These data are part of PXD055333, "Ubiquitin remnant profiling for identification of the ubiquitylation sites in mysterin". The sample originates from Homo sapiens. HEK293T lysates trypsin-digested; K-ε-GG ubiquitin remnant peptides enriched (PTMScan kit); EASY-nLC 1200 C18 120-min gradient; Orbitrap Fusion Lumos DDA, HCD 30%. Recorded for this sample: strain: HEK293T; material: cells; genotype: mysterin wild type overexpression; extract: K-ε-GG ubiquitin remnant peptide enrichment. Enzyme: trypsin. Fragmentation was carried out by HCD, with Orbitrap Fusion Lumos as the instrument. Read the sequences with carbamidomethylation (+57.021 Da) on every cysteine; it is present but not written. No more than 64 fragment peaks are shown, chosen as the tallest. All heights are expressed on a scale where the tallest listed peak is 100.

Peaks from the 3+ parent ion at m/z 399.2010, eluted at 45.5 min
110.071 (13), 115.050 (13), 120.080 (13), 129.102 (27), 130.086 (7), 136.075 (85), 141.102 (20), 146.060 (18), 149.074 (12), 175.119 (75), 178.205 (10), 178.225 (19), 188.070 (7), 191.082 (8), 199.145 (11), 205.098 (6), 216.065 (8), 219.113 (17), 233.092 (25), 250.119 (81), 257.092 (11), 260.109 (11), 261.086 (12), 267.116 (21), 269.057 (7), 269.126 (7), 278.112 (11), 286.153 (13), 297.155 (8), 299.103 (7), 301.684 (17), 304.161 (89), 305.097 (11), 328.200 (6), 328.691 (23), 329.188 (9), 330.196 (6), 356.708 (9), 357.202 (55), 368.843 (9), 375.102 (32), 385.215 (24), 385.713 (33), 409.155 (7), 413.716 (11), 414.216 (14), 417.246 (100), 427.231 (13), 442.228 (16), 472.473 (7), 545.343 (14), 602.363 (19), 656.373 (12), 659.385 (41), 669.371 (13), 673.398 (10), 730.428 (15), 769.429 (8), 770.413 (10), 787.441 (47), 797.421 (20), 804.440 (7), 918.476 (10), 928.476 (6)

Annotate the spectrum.
imm. Y: 136.075
y1: 175.119
a2: 250.119
int. MQ: 260.109
b2-17: 261.086
b2: 278.112
y2-18: 286.153
y2: 304.161
y4(2+): 330.196
y5-18(2+): 385.215
y5-17(2+): 385.713
b3: 409.155
y3: 417.246
y4: 659.385
y5-18: 769.429
y5-17: 770.413
y5: 787.441
y6: 918.476

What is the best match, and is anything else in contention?
1) NYMQK[+114.0429]LER (prob. 99%)

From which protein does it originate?
Myeloid leukemia factor 1 (MLF1, P58340), residues 84 to 91.

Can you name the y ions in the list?
y1, y2, y3, y4, y5 and y6.

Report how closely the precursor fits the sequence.
Using the theoretical m/z of 399.2011, one obtains an error of -0.3 ppm.

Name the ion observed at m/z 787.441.
The signal at m/z 787.441 is annotated y5: the last 5 residues (QKLER), charge 1+.